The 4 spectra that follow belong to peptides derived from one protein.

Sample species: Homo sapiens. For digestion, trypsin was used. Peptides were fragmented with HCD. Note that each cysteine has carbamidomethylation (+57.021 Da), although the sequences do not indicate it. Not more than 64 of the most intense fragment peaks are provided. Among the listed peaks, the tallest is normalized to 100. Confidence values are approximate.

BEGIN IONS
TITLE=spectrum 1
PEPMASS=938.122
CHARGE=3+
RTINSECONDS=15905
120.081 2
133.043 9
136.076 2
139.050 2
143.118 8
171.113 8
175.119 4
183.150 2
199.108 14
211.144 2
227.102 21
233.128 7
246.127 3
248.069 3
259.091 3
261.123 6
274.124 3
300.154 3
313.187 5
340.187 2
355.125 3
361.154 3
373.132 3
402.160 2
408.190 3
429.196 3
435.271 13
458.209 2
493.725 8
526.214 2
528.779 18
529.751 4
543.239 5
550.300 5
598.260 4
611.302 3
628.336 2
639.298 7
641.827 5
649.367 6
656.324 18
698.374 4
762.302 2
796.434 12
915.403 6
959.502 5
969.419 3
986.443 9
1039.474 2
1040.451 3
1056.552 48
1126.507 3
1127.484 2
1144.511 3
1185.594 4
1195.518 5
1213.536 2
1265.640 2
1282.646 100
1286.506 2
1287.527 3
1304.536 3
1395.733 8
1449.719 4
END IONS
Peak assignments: 175.119: y1; 435.271: y3; 550.300: y4; 649.367: y5; 796.434: y6; 959.502: y7; 1056.552: y8; 528.779: y8 2+; 1185.594: y9; 1282.646: y10; 641.827: y10 2+; 1395.733: y11; 698.374: y11 2+; 171.113: b2; 300.154: b3; 429.196: b4; 543.239: b5; 656.324: b6; 915.403: b9; 986.443: b10; 1144.511: b12; 1304.536: b13; 526.214: b5-NH3; 639.298: b6-NH3; 969.419: b10-NH3; 1039.474: b11-H2O; 1040.451: b11-NH3; 1126.507: b12-H2O; 1127.484: b12-NH3; 143.118: a2; 183.150: int(LP-CO); 199.108: int(PE-CO); 211.144: int(LP); 227.102: int(PE); 233.128: int(PY-CO); 246.127: int(CI-CO); 248.069: int(SC); 259.091: int(EE); 261.123: int(PY); 274.124: int(CI); 340.187: int(LPE); 355.125: int(EEN-H2O); 361.154: int(SCI); 373.132: int(EEN); 408.190: int(PYF); 120.081: imm F; 133.043: imm C(cam); 136.076: imm Y
Proposed sequence: AVEENIGSDAASCILPEPYFVDFLR
Certainty: 99%
Other candidates: none found

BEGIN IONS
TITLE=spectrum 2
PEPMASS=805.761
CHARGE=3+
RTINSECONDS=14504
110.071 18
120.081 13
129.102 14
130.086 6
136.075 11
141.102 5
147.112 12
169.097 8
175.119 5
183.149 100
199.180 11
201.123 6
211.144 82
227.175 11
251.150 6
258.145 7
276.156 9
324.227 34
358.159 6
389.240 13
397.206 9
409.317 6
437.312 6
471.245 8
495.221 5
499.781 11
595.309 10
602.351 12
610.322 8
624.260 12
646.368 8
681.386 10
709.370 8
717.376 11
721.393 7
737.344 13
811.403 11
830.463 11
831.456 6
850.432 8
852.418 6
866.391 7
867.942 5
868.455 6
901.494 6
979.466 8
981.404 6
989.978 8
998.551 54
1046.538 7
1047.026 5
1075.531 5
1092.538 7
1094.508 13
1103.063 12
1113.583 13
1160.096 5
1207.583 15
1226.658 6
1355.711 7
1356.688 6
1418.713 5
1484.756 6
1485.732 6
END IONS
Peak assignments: 147.112: y1; 276.156: y2; 389.240: y3; 602.351: y5; 717.376: y6; 830.463: y7; 901.494: y8; 998.551: y9; 499.781: y9 2+; 1113.583: y10; 1226.658: y11; 1355.711: y12; 1484.756: y13; 811.403: y14 2+; 867.942: y15 2+; 989.978: y17 2+; 1046.538: y18 2+; 1103.063: y19 2+; 211.144: b2; 324.227: b3; 437.312: b4; 681.386: b6; 595.309: b10 2+; 709.370: b12 2+; 129.102: y1-H2O; 130.086: y1-NH3; 258.145: y2-H2O; 183.149: a2; 409.317: a4; 141.102: int(PA-CO); 169.097: int(PA); 199.180: int(LL-CO); 227.175: int(LL); 251.150: int(IH); 358.159: int(IED); 397.206: int(LDPA); 471.245: int(LIED); 495.221: int(EDIH); 610.322: int(PALDNV); 110.071: imm H
Proposed sequence: PLLIEDIHEELDPALDNVLEK
Certainty: 99%
Other candidates: none found

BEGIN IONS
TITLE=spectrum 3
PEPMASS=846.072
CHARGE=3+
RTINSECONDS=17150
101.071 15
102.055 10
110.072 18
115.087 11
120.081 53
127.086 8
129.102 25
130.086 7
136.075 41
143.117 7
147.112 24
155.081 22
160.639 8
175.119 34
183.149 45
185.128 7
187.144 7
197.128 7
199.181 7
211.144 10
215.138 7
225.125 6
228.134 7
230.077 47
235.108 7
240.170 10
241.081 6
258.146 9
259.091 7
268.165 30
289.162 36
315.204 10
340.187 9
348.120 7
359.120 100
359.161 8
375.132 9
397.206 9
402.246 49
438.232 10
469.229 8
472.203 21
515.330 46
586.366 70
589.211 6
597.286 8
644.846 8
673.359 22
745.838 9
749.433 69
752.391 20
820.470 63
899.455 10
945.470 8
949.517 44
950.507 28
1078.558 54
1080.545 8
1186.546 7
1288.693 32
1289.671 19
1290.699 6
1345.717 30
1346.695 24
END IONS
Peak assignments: 175.119: y1; 289.162: y2; 402.246: y3; 515.330: y4; 586.366: y5; 749.433: y6; 820.470: y7; 949.517: y8; 1078.558: y9; 1288.693: y11; 644.846: y11 2+; 1345.717: y12; 673.359: y12 2+; 230.077: b2; 359.120: b3; 472.203: b4; 1080.545: y19-H2O 2+; 127.086: int(GP-CO); 155.081: int(GP); 183.149: int(PI-CO); 185.128: int(AI); 187.144: int(TL-CO); 197.128: int(TL-H2O); 211.144: int(PI); 215.138: int(TL); 228.134: int(LN); 235.108: int(AY); 241.081: int(EE-H2O); 259.091: int(EE); 268.165: int(LGP); 340.187: int(PIE); 348.120: int(DMT); 375.132: int(QMD); 397.206: int(GPIE); 469.229: int(PIEE); 101.071: imm Q; 102.055: imm E; 136.075: imm Y
Proposed sequence: DNEIQMDMTLGPIEEAYAILNR
Certainty: 99%
Other candidates: none found

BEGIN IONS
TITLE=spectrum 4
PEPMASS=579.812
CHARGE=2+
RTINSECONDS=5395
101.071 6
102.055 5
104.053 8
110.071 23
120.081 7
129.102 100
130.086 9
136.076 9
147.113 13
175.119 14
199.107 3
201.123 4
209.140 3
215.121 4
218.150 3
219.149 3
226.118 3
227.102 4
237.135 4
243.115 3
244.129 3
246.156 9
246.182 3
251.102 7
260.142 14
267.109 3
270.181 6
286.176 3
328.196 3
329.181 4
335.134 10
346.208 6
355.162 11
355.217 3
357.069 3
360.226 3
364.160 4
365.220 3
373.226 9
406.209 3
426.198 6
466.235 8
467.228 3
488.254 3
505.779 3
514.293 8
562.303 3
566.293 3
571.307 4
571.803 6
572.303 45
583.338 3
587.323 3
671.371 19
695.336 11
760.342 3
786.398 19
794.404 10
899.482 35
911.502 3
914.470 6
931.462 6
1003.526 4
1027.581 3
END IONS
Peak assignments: 147.113: y1; 218.150: y2; 346.208: y3; 572.303: y5; 671.371: y6; 786.398: y7; 899.482: y8; 1027.581: y9; 514.293: y9 2+; 260.142: b2; 373.226: b3; 488.254: b4; 587.323: b5; 129.102: y1-H2O; 130.086: y1-NH3; 201.123: y2-NH3; 328.196: y3-H2O; 329.181: y3-NH3; 505.779: y9-NH3 2+; 243.115: b2-NH3; 355.217: b3-H2O; 355.162: int(PEQ); 426.198: int(PEQA); 101.071: imm Q; 102.055: imm E; 104.053: imm M
Proposed sequence: MKLDVPEQAK
Certainty: 99%
Other candidates: none found

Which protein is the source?
Dynein axonemal heavy chain 8 (DNAH8, Q96JB1).